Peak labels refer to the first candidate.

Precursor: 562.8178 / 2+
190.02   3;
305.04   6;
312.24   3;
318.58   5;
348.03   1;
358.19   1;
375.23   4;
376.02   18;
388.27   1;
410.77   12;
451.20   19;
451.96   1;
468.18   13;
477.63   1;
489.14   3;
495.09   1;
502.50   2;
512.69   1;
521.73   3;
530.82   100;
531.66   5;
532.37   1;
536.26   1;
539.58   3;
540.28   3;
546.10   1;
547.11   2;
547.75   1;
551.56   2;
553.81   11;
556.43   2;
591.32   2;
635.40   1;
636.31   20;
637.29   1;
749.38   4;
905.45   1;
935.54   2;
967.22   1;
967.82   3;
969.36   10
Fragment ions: 190.02 (y2), 305.04 (y3), 376.02 (y4), 489.14 (y5), 553.81 (precursor-H2O²⁺), 636.31 (b3 or y6), 935.54 (b6)
ID: (+304.21)-AIFLADGN (near certain, 99%)
PTMs: a TMTpro tag on the N-terminus | Elemental formula: C45[13C]7H82N10[15N]2O15 | Mass error: +1.1 ppm | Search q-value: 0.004 | Organism: Homo sapiens | Precursor neutral mass: 1123.621 Da | Termini: one end was not made by the enzyme | Residues the ladder does not order: A1-F3, G7-N8

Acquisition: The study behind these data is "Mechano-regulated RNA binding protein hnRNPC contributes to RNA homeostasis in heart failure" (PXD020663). The sample was taken from Homo sapiens. enzyme=trypsin. MS2 spectra: CID, acquired on Orbitrap Fusion Lumos. Fragment masses are of low resolution, good to about 0.5 m/z.